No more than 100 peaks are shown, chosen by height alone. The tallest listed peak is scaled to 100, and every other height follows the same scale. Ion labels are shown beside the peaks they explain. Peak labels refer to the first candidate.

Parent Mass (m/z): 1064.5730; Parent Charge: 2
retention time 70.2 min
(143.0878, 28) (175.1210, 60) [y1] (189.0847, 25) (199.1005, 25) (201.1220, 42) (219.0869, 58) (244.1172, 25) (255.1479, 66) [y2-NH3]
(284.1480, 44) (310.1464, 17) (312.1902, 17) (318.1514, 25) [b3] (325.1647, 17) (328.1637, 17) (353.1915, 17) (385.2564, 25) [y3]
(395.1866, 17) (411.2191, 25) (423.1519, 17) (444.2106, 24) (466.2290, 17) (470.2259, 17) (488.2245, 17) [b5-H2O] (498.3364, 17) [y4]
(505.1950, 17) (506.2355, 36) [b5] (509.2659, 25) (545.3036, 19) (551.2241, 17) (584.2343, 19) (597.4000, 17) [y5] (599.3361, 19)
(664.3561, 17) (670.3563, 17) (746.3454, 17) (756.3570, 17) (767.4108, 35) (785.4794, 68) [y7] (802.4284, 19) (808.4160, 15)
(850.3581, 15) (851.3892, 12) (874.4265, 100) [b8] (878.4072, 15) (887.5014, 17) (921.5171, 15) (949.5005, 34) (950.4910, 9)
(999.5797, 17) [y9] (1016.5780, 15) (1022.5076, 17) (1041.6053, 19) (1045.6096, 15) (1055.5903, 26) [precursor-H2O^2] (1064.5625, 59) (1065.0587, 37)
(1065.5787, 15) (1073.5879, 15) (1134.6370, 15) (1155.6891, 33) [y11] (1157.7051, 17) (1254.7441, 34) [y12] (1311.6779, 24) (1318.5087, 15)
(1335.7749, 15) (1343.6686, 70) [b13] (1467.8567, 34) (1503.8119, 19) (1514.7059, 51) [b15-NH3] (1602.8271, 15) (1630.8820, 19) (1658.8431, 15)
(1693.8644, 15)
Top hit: SMVTSRPDVVGVDTSVILPR
Probability correct: 99%
Next best: none in contention
PTMs: none | Precursor error: -2.0 ppm | Share of listed intensity explained: 35% | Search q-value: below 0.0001 | Source protein: Glycine--tRNA ligase (glyQS, Q8NNC6) | Protein positions: 54-73 | Species: Corynebacterium glutamicum | Neutral mass: 2127.131 Da | Residues whose order the peaks leave open: S1-V3, T4-S5, R6-D8, V10-G11, V12-D13, T14-S15, L18-P19

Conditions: The specimen is from Corynebacterium glutamicum ATCC 13032. The sample: strain: ATCC 13032; genotype: wild type; material: cells; medium: glucose minimal medium; time: late exponential phase; treatment: regular iron; dose: 36 µM iron. Proteolytic enzyme: trypsin. Data were collected on TripleTOF 6600.